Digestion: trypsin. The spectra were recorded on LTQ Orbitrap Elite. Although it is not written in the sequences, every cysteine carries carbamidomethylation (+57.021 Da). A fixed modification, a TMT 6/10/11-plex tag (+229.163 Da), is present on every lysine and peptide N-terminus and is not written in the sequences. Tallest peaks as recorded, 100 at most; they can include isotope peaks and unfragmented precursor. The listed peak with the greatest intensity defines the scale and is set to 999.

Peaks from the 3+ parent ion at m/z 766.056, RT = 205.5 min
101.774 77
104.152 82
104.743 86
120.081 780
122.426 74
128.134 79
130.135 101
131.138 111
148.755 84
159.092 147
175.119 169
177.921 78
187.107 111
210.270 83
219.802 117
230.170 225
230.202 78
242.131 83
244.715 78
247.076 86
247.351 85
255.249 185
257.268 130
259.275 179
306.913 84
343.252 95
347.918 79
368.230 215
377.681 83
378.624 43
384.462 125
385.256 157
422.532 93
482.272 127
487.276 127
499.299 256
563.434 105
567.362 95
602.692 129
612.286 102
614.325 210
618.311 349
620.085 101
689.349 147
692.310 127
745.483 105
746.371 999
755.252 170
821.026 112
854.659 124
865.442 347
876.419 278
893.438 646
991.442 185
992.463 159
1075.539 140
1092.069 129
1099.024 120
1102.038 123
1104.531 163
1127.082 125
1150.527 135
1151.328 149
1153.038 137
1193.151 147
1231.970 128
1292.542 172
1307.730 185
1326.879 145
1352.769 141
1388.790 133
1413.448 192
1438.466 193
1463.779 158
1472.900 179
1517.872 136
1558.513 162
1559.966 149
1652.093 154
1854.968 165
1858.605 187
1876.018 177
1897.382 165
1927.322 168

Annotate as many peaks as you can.
175.119 [y(1)], 385.256 [y(3)], 499.299 [y(4)], 614.325 [y(5)], 876.419 [y(7)], 991.442 [y(8)], 1104.531 [y(9)], 343.252 [b(1)], 618.311 [b(3)], 689.349 [b(4)], 746.371 [b(5)], 893.438 [b(6)], 368.230 [y(3)-NH3], 482.272 [y(4)-NH3], 1075.539 [b(8)-H2O], 865.442 [a(6)], 120.081 [immonium F], 230.170 [cleaved tag], 128.134 [reporter], 130.135 [reporter], 131.138 [reporter]

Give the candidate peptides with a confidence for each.
1) ICDAGFLSVLDFN[+0.9840]DNPLR - high, 98%

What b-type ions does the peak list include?
b1, b3, b4, b5 and b6.